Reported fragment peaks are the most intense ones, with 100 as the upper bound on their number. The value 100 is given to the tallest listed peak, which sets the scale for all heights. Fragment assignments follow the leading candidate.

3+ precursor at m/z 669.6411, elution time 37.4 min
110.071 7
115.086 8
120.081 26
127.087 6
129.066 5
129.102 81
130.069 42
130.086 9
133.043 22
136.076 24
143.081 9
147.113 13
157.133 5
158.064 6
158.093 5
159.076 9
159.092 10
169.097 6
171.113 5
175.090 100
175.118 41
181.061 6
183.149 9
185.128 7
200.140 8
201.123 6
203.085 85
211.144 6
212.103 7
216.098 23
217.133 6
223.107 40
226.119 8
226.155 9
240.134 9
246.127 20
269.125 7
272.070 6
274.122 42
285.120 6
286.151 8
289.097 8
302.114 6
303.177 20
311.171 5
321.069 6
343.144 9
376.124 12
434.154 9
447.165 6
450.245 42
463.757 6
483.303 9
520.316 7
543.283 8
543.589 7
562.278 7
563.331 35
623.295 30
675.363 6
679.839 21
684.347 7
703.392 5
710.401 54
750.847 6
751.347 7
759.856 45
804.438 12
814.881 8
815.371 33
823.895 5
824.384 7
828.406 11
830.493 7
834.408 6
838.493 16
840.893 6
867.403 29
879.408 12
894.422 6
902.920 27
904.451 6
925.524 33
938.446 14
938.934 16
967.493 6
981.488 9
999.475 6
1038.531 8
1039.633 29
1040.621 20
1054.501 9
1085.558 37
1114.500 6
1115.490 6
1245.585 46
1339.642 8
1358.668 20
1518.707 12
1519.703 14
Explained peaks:
  175.118 y1 +R
  303.177 y2 +Q
  450.245 y3 +F
  563.331 y4 +L
  710.401 y5 +F
  838.493 y6 +K
  925.524 y7 +S
  1085.558 y8 +C(+57.02)
  543.283 y8^2
  1245.585 y9 +C(+57.02)
  623.295 y9^2
  1358.668 y10 +L
  679.839 y10^2
  1518.707 y11 +C(+57.02)
  759.856 y11^2
  823.895 y12^2 +Q
  867.403 y13^2 +S
  902.920 y14^2 +A
  938.446 y15^2 +A
  203.085 b2 +MA
  274.122 b3 +A
  158.093 y1-NH3
  286.151 y2-NH3
  750.847 y11-H2O^2
  751.347 y11-NH3^2
  814.881 y12-H2O^2
  815.371 y12-NH3^2
  343.144 b4-H2O
  175.090 a2
  246.127 a3
  115.086 internal AA-CO
  143.081 internal AA
  159.076 internal AS
  216.098 internal SQ
  289.097 internal QC(+57.02)
  321.069 internal C(+57.02)C(+57.02)
  434.154 internal C(+57.02)LC(+57.02)
  447.165 internal ASQC(+57.02)
  120.081 Imm-F
  133.043 Imm-C(cam)
  1519.703 y11 13C
Sequences that fit:
  MAASQC(+57.02)LC(+57.02)C(+57.02)SKFLFQR (confidence 99%)
Modified residues: carbamidomethylation on C6, carbamidomethylation on C8 and carbamidomethylation on C9; Chemical formula: C84H135N25O24S4; Monoisotopic mass: 2005.8995 Da; Mass error: +1.0 ppm; Backbone bonds with an ion: 15 of 15; Order not fixed by the main ion series: none
Probable co-eluting peptide: SYGTVC(+57.02)PKDWEFYQAR/3 at m/z 669.64, with y5 684.347, y7 999.475, y8 1114.500, y10 1339.642

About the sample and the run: Recorded for this sample: run type: standard. Fragmentation technique: HCD. These are synthetic peptides, not a digest.